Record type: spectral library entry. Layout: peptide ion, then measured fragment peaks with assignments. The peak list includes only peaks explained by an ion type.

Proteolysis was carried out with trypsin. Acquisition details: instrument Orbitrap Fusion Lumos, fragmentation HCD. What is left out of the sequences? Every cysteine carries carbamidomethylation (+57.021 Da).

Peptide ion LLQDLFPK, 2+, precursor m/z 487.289
101.071(8) = imm Q|120.081(21) = imm F|129.102(9) = y1-H2O|130.086(6) = y1-NH3|147.113(12) = y1
199.180(100) = a2|226.154(8) = y2-H2O|227.175(22) = b2|244.092(11) = internal QD|244.165(65) = y2
357.176(21) = internal LQD|365.200(13) = y6-H2O 2+|391.233(16) = y3|470.260(7) = b4|504.245(10) = internal QDLF
504.318(13) = y4|619.343(27) = y5|729.387(9) = y6-H2O|730.378(25) = y6-NH3|747.403(83) = y6
860.489(24) = y7
Est. probability: 0.99

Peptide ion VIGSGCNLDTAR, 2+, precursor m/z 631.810
171.113(1) = internal IG|175.119(3) = y1|185.164(48) = a2|213.159(14) = b2|246.156(1) = y2
258.145(1) = internal IGS|270.181(4) = b3|425.197(2) = y7 2+|453.707(1) = y8 2+|497.225(1) = y9 2+
516.729(3) = y10-H2O 2+|525.734(3) = y10 2+|573.270(4) = y11-H2O 2+|582.276(7) = y11 2+|849.385(7) = y7
906.405(16) = y8|993.437(11) = y9|1032.447(4) = y10-H2O|1050.458(100) = y10|1163.543(4) = y11
Est. probability: 0.99

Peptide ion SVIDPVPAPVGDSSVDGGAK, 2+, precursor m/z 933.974
159.112(25) = a2|169.133(18) = internal PV-CO|187.107(17) = b2|197.128(9) = internal PV|213.087(6) = internal DP
266.150(4) = internal PAP|312.156(9) = internal DPV|332.192(7) = y4|365.219(9) = internal PVPA|397.207(6) = b4-H2O
415.218(11) = b4|425.239(5) = internal VIDP|447.219(5) = y5|512.270(11) = b5|537.267(5) = internal PAPVGD
544.763(16) = y12 2+|545.265(16) = y12 2+ isotope|611.340(15) = b6|628.808(20) = y14 2+|720.350(12) = y8
892.399(19) = y10|1070.506(6) = y12-H2O|1088.520(51) = y12|1238.593(9) = y14-H2O|1256.609(100) = y14
1452.728(19) = y16|1567.770(5) = y17
Est. probability: 0.99

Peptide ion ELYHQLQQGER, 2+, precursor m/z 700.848
136.075(20) = imm Y|175.118(67) = y1|215.138(32) = a2|243.134(20) = b2|301.128(21) = internal YH
361.182(16) = y3|498.253(91) = y8 2+|579.784(44) = y9 2+|617.300(32) = y5|691.841(100) = precursor-H2O 2+
730.380(64) = y6|858.438(88) = y7|995.499(38) = y8
Est. probability: 0.99